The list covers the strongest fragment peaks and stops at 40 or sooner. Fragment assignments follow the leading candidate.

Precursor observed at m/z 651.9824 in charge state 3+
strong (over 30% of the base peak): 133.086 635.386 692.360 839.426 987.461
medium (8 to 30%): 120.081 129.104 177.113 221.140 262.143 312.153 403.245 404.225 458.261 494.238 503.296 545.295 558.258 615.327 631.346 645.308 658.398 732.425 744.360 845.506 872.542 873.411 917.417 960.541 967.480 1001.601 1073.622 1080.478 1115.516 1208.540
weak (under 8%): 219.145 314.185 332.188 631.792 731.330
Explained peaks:
m/z 120.08: Imm-F
m/z 219.15: a2
m/z 262.14: y2
m/z 312.15: int PVD
m/z 403.25: b3
m/z 458.26: y4
m/z 494.24: b8++
m/z 545.30: y5
m/z 558.26: b9++
m/z 615.33: b5
m/z 631.79: b10++
m/z 692.36: y6
m/z 744.36: b6
m/z 839.43: y7
m/z 873.41: b7
m/z 967.48: y8
m/z 987.46: b8
m/z 1115.52: b9
Suggested sequence: VFRPDEENQFFSPVDK, probability 99%
Modified residues: none; Monoisotopic mass: 1952.9268 Da; Bonds covered: 10 of 15

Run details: The biological source of the sample is Sus scrofa domesticus. Conditions of this sample: material: spermatozoa. The enzyme used for digestion was trypsin. MS instrument: TripleTOF 5600.